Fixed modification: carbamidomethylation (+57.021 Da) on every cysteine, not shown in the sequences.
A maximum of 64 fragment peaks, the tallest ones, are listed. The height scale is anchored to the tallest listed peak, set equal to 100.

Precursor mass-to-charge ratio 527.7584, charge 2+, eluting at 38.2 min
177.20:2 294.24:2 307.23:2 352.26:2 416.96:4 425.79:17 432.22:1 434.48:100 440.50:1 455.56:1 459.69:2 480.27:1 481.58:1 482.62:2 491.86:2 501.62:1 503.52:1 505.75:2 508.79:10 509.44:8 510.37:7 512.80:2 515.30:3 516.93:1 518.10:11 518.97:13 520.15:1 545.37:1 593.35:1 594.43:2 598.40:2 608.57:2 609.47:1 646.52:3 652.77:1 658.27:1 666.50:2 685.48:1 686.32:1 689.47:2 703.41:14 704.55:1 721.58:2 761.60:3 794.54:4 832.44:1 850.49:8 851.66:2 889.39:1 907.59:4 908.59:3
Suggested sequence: GFFGTNHFK, 0.99
Mods: none
Theoretical neutral mass: 1053.5032 Da
Mass error: -0.9 ppm
Share of listed intensity explained: 28%
Bonds covered: 5 of 8
Source protein: Uracil-DNA glycosylase (UNG1, P12887)
Residues whose order the peaks leave open: G1-F2, N6-H7, F8-K9
Labelled peaks: y(2)+ = 294.24, y(7)-H2O++ = 416.96, y(7)++ = 425.79, b(5)+ = 510.37, precursor-H2O++ = 518.97, y(5)+ = 646.52, y(6)+ = 703.41, y(6)+ iso1 = 704.55, b(7)+ = 761.60, y(7)+ = 850.49, y(7)+ iso1 = 851.66

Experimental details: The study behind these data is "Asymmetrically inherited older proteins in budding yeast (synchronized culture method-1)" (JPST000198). Sample species: Saccharomyces cerevisiae. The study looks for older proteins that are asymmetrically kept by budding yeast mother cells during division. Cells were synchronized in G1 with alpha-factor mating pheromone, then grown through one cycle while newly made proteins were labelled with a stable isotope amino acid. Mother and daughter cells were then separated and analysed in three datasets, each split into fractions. Alpha-factor G1 arrest, one synchronized cycle with stable isotope amino acid pulse labelling of new proteins, separation of mother and daughter cells, protein fractionation into up to 24 fractions, LC-MS/MS on LTQ Orbitrap. Conditions of this sample: material: mother cells; treatment: alpha-factor synchronization; time: one cell cycle after G1 release; fraction: fraction 23. Proteins were proteolysed with trypsin. Run on LTQ Orbitrap. Expect fragment mass errors of up to 0.5 m/z.